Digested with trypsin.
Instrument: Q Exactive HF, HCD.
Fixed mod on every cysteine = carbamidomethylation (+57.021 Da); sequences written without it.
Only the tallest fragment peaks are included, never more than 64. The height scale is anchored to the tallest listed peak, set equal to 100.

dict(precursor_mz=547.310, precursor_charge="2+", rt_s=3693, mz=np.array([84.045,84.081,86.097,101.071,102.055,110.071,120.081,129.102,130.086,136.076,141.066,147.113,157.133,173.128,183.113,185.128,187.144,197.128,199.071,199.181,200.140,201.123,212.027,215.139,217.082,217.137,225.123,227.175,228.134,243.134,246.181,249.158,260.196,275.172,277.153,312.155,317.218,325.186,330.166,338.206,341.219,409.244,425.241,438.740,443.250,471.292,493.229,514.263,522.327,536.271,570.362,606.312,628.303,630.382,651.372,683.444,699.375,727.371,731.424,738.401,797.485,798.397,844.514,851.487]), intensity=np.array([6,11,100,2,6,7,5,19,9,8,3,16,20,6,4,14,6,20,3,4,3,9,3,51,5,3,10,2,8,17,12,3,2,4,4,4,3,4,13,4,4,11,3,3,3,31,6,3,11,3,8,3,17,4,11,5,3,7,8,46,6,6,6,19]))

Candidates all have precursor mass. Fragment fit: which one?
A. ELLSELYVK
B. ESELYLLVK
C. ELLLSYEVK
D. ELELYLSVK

Candidate A: ELLSELYVK. For the b and y ions, the match counts are 9 for A, 3 for B, 5 for C and 4 for D.

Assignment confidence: 99%
Annotated peaks:
- imm(E-H2O), 84.045
- imm(K-NH3), 84.081
- imm(L/I), 86.097
- a1, 102.055
- y1-H2O, 129.102
- y1-NH3, 130.086
- imm(Y), 136.076
- y1, 147.113
- internal LS-CO, 173.128
- internal LS-H2O, 183.113
- internal SE-H2O, 199.071
- internal LL-CO, 199.181
- internal LS, 201.123
- a2, 215.139
- internal SE, 217.082
- b2-H2O, 225.123
- internal LL, 227.175
- b2, 243.134
- y2, 246.181
- internal LY-CO, 249.158
- internal LY, 277.153
- internal LSE-H2O, 312.155
- internal LSE, 330.166
- b3-H2O, 338.206
- y3, 409.244
- b4-H2O, 425.241
- b4, 443.250
- internal SELY, 493.229
- y4, 522.327
- y5, 651.372
- y6, 738.401
- y7, 851.487
Likely also present: REVENVAITALEGLK [z=3] - y2 260.196, y3 317.218, b4 514.263, b5 628.303, y6 630.382, b6 727.371, y7 731.424, y8 844.514